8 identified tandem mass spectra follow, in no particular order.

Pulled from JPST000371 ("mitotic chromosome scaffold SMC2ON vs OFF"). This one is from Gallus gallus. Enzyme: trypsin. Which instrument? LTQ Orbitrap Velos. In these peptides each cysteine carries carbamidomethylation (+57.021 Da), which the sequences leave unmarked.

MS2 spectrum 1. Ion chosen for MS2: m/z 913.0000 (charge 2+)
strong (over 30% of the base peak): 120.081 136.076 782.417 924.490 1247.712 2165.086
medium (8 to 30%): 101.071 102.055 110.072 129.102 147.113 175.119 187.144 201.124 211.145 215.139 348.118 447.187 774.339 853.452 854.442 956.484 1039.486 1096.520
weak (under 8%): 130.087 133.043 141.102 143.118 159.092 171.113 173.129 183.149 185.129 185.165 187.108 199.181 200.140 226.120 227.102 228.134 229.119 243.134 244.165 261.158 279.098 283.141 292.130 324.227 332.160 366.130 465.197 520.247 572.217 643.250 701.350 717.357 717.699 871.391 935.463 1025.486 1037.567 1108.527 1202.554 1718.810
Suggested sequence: DYSVLPLLAAPPQVGER (secure, 99%)
Mods: none | Share of listed intensity explained: 52% | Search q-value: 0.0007 | Source protein: Coilin (COIL, A0A8V1APB5) | Taxon: Gallus gallus
Peak annotations:
101.071,imm(Q)
102.055,imm(E)
136.076,imm(Y)
175.119,y1
183.149,int. LP-CO
185.129,int. LA
187.108,int. SV
200.140,int. QV-CO
211.145,int. LP
226.120,int. PQ
228.134,int. QV
279.098,b2
324.227,int. LPL
348.118,b3-H2O
366.130,b3
447.187,b4-H2O
465.197,b4
782.417,y7
853.452,y8
924.490,y9
1037.567,y10
1247.712,y12

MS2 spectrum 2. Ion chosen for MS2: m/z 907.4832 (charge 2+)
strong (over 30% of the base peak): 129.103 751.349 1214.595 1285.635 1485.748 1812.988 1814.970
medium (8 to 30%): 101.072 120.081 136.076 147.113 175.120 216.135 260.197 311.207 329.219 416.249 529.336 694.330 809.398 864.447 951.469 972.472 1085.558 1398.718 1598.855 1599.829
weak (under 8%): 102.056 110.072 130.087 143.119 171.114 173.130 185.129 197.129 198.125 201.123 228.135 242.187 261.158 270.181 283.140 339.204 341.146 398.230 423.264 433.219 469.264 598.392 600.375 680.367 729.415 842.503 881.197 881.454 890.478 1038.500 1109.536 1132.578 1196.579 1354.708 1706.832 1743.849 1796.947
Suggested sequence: SKLSLAEIYEQEYLK (secure, 99%)
Mods: none | Share of listed intensity explained: 51% | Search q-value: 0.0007 | Source protein: U3 small nucleolar ribonucleoprotein protein MPP10 (MPHOSPH10, A0A8V0ZUM7) | Taxon: Gallus gallus
Peak annotations:
101.072,imm(Q)
102.056,imm(E)
129.103,y1-H2O
130.087,y1-NH3
136.076,imm(Y)
147.113,y1
173.130,int. LS-CO
185.129,int. LA
198.125,b2-H2O
201.123,int. LS
216.135,b2
242.187,y2-H2O
260.197,y2
311.207,b3-H2O
329.219,b3
416.249,b4
423.264,y3
529.336,b5
600.375,b6
680.367,y5
729.415,b7
809.398,y6
842.503,b8
972.472,y7
1085.558,y8
1196.579,y9-H2O
1214.595,y9
1285.635,y10
1398.718,y11
1485.748,y12
1598.855,y13

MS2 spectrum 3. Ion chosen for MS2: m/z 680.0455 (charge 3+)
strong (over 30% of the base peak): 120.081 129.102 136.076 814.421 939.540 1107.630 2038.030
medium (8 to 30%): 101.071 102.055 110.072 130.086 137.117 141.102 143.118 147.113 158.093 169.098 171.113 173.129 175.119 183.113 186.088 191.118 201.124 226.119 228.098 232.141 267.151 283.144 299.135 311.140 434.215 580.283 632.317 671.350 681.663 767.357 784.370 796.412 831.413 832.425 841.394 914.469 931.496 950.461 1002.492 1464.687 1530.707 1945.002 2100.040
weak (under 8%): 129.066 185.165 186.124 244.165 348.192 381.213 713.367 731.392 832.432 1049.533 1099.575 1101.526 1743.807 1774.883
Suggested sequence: HGAPAPTVTVPAPQAAAAAALR (probable, 90%)
Mods: none | Share of listed intensity explained: 33% | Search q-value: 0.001 | Source protein: Nuclear pore complex protein Nup214 (NUP214, A0A8V1AHN3) | Taxon: Gallus gallus
Peak annotations:
101.071,imm(Q)
110.072,imm(H)
158.093,y1-NH3
175.119,y1
226.119,int. GAP
434.215,b5
632.317,b7
713.367,b8-H2O
731.392,b8
796.412,b18-NH3(2+)
814.421,b9-H2O
832.432,b9
931.496,b10
939.540,y10
1107.630,y12

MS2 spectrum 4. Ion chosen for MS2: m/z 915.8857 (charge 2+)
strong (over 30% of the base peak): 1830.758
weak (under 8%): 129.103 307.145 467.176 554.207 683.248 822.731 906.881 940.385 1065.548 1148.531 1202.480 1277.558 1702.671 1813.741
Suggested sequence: KEGGQEFDSAVESCCK (probable, 90%)
Mods: only the fixed ones | Share of listed intensity explained: 94% | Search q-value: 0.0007 | Source protein: Protein AATF (AATF, Q5ZIM6) | Taxon: Gallus gallus
Peak annotations:
129.103,y1-H2O
307.145,y2
467.176,y3
554.207,y4
683.248,y5
906.881,prec-H2O(2+)
940.385,y8
1148.531,b11
1202.480,y10
1277.558,b12
1702.671,y15
1830.758,prec

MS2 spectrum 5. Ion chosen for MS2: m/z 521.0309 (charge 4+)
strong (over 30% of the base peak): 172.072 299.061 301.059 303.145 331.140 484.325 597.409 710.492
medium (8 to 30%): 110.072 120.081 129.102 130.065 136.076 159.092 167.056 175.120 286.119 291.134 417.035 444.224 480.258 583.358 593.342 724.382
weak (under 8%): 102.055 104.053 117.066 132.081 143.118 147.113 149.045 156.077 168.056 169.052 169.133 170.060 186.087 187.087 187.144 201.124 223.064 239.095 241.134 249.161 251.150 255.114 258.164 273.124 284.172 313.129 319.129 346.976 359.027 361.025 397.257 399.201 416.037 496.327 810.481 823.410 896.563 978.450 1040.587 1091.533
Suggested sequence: WVDIAHLCLYNLSVIHK (probable, 90%)
Mods: only the fixed ones | Share of listed intensity explained: 14% | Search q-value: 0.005
Peak annotations:
110.072,imm(H)
129.102,y1-H2O
136.076,imm(Y)
147.113,y1
159.092,imm(W)
258.164,a2
284.172,y2
397.257,y3
496.327,y4
583.358,y5
810.481,y7

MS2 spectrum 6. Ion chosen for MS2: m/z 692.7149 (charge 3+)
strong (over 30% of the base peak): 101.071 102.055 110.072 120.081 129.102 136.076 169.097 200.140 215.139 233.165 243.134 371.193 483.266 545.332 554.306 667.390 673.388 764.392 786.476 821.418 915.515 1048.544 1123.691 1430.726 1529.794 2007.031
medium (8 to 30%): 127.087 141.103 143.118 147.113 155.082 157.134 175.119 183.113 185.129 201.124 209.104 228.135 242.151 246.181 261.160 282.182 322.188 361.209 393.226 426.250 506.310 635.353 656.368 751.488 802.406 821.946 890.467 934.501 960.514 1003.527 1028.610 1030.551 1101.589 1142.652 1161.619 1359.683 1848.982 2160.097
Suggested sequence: AHLALEEGLNLEIQALDVK (secure, 99%)
Mods: none | Share of listed intensity explained: 42% | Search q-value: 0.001
Peak annotations:
101.071,imm(Q)
102.055,imm(E)
110.072,imm(H)
129.102,y1-H2O
147.113,y1
209.104,b2
246.181,y2
322.188,b3
361.209,y3
371.193,int. EIQ
393.226,b4
506.310,b5
545.332,y5
635.353,b6
656.368,y6-NH3
673.388,y6
764.392,b7
786.476,y7
821.418,b8
915.515,y8
934.501,b9
1028.610,y9
1048.544,b10
1142.652,y10
1161.619,b11

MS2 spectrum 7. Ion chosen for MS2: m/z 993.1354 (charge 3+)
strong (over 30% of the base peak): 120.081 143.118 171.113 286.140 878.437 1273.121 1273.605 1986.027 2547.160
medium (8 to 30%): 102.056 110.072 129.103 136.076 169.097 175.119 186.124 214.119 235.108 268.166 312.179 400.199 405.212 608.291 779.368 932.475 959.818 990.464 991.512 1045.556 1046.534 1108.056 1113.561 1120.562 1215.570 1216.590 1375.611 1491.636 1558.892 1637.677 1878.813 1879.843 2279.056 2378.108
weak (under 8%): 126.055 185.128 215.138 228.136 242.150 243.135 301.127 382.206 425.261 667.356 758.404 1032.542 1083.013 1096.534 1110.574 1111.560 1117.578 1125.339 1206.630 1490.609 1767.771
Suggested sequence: GLDFPAVNWVIQFDCPEDANTYIHR (probable, 90%)
Mods: only the fixed ones | Share of listed intensity explained: 52% | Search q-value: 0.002 | Source protein: Probable ATP-dependent RNA helicase DDX10 (DDX10, Q5ZJF6) | Taxon: Gallus gallus
Peak annotations:
102.056,imm(E)
110.072,imm(H)
120.081,imm(F)
136.076,imm(Y)
143.118,a2
169.097,int. PA
171.113,b2
175.119,y1
186.124,int. VN-CO
214.119,int. VN
242.150,int. IQ
268.166,int. PAV
286.140,b3
301.127,int. NW
312.179,y2
382.206,int. PAVN
400.199,int. VNW
425.261,y3
608.291,y10(2+)
667.356,int. PAVNWV
1215.570,y10
1273.121,y21(2+)
1375.611,y11
1490.609,y12
1637.677,y13
1878.813,y15

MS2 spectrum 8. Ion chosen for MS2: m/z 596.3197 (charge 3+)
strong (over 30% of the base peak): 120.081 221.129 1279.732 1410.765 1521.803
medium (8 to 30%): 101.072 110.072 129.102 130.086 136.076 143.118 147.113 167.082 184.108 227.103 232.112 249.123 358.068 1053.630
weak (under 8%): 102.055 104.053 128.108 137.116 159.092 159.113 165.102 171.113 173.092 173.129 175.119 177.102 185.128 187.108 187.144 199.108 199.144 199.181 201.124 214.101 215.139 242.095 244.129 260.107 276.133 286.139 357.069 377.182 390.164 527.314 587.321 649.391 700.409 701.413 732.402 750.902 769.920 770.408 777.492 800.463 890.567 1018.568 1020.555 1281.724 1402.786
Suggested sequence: TFQMPEYLKLEFIK (secure, 99%)
Mods: none | Share of listed intensity explained: 70% | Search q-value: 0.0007 | Source protein: Replication factor C subunit 2 (RFC2, P53033) | Taxon: Gallus gallus
Peak annotations:
101.072,imm(Q)
102.055,imm(E)
104.053,imm(M)
120.081,imm(F)
129.102,y1-H2O
130.086,y1-NH3
136.076,imm(Y)
147.113,y1
199.108,int. PE-CO
221.129,a2
227.103,int. PE
232.112,int. QM-CO
249.123,b2
260.107,int. QM
276.133,int. FQ
377.182,b3
390.164,int. PEY
527.314,y8(2+)
649.391,y5
769.920,y12(2+)
777.492,y6
890.567,y7
1053.630,y8
1279.732,y10
1410.765,y11
1521.803,y12-NH3